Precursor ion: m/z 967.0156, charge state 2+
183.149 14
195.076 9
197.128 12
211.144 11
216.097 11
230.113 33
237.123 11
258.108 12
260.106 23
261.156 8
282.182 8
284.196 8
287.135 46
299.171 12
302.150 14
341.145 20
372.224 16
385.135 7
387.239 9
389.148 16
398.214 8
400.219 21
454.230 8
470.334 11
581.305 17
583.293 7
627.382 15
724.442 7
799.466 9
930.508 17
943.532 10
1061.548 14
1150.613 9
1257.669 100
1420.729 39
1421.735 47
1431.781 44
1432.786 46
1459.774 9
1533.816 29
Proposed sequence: TQGIIYPVMMATPELIR - 0.99
Precursor mass error: -2.4 ppm | Matched intensity: 54% | Backbone bonds with an ion: 9 of 16 | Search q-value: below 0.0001 | Protein match: Thiol:disulfide interchange protein, thioredoxin family protein (CT2233, Q8KAD0) | Protein positions: 109-125 | Neutral mass: 1932.017 Da | Order not shown by the fragments: T1-Q2, P7-V8, A11-T12, P13-R17
Fragment annotation: internal-PV = 197.128, b2 = 230.113, internal-GII = 284.196, b3 = 287.135, internal-QGI = 299.171, a4 = 372.224, b4 = 400.219, y5 = 627.382, y7 = 799.466, y8 = 930.508, y9 = 1061.548, y11 = 1257.669, y12 = 1420.729, y12 M+1 = 1421.735, y13 = 1533.816

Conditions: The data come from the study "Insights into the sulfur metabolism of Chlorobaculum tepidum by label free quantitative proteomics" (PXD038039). Sample from Chlorobaculum tepidum TLS. Sample details: material: whole cell lysate; time: 20 hours post incubation. enzyme=trypsin. Tandem mass spectra were obtained by HCD.